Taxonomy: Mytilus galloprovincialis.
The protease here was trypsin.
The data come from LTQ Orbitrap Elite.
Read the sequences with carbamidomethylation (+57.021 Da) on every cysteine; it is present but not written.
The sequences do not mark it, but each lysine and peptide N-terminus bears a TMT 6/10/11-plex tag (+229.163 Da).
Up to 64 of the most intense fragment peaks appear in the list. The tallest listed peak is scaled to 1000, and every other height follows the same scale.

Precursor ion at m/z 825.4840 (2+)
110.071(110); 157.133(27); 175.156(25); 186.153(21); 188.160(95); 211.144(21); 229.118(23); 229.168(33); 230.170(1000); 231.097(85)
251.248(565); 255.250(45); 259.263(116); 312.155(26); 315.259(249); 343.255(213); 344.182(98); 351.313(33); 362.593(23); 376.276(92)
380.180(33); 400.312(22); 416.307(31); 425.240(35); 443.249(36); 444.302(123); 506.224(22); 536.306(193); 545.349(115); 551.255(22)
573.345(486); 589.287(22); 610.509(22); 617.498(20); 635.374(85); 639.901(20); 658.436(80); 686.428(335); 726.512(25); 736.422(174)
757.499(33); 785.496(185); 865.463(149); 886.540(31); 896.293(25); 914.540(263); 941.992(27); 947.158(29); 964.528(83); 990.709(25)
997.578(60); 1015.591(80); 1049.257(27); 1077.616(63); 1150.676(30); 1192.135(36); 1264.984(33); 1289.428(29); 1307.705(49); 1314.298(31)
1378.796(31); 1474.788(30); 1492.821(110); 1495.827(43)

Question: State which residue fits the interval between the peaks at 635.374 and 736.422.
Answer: With a residue mass of 101.048, threonine (T) matches the gap of 101.048.

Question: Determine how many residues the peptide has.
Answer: Residues: 10.

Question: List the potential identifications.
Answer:
  ITELVETVCK, probability 0.99

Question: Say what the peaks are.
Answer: internal VE = 229.118 | tag ion = 230.170 | internal TE = 231.097 | a1 = 315.259 | b1 = 343.255 | internal TEL = 344.182 | y1 = 376.276 | a2 = 416.307 | internal TELV = 443.249 | b2 = 444.302 | y2 = 536.306 | a3 = 545.349 | b3 = 573.345 | y3 = 635.374 | a4 = 658.436 | b4 = 686.428 | y4 = 736.422 | a5 = 757.499 | b5 = 785.496 | y5 = 865.463 | a6 = 886.540 | b6 = 914.540 | y6 = 964.528 | b7-H2O = 997.578 | b7 = 1015.591 | y7 = 1077.616 | y9 = 1307.705

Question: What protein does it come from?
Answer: C1q domain-containing protein (MGAL_10B045057, A0A8B6GS34), residues 73 to 82.